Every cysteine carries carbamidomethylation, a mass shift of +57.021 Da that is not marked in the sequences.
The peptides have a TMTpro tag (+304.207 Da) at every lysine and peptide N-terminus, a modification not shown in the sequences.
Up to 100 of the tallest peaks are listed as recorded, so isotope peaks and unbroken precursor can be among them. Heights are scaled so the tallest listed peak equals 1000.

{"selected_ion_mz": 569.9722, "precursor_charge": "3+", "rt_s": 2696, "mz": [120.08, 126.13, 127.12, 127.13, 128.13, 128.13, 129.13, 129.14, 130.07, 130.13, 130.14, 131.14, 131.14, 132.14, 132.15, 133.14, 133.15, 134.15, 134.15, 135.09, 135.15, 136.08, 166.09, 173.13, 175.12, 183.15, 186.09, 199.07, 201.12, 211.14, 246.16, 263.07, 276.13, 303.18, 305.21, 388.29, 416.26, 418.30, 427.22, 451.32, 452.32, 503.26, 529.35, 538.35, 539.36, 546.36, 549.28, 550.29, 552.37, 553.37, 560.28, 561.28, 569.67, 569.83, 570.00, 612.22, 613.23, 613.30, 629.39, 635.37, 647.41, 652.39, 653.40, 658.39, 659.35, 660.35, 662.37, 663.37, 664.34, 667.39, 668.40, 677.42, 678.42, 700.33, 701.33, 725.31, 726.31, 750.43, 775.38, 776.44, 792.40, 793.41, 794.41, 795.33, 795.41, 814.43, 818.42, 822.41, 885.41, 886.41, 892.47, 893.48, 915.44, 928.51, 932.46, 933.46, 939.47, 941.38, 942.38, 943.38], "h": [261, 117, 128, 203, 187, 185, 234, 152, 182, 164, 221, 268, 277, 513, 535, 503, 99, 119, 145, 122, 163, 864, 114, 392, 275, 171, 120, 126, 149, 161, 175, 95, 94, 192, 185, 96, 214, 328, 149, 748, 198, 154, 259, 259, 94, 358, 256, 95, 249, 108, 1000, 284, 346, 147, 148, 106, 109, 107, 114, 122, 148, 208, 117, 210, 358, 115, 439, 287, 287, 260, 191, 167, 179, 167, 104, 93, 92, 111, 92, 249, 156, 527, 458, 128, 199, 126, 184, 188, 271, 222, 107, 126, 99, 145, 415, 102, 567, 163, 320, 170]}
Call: LQTENCELLQR [very strong, 99%]
PTMs: only the fixed ones
Molecular formula: C65[13C]7H123N19[15N]2O24S
Matched intensity: 34%
Bonds covered: 10 of 10
Source protein: General vesicular transport factor p115 (Uso1, Q9Z1Z0)
Protein positions: 811-821
Order not fixed by the main ion series: none
Marked peaks: y1 +R 175.12, y2 +Q 303.18, y3 +L 416.26, y4 +L 529.35, y5 +E 658.39, y6 +C 818.42, y7 +N 932.46, b1 +L 418.30, b2 +Q 546.36, b3 +T 647.41, b4 +E 776.44, y7-17 915.44, b3-18 629.39, whole tag 305.21, reporter 126.13, reporter 127.12, reporter 127.13, reporter 128.13, reporter 128.13, reporter 129.13, reporter 129.14, reporter 130.13, reporter 130.14, reporter 131.14, reporter 131.14, reporter 132.14, reporter 132.15, reporter 133.14, reporter 133.15, reporter 134.15, reporter 134.15, reporter 135.15, y7 isotope 933.46

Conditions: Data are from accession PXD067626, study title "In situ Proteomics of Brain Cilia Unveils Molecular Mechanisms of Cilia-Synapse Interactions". The sample analysed here came from Mus musculus. Sample conditions: extract: streptavidin-enriched biotinylated proteins; fraction: fraction 4. Proteins were subjected to digestion with trypsin. Note that fragmentation was by HCD.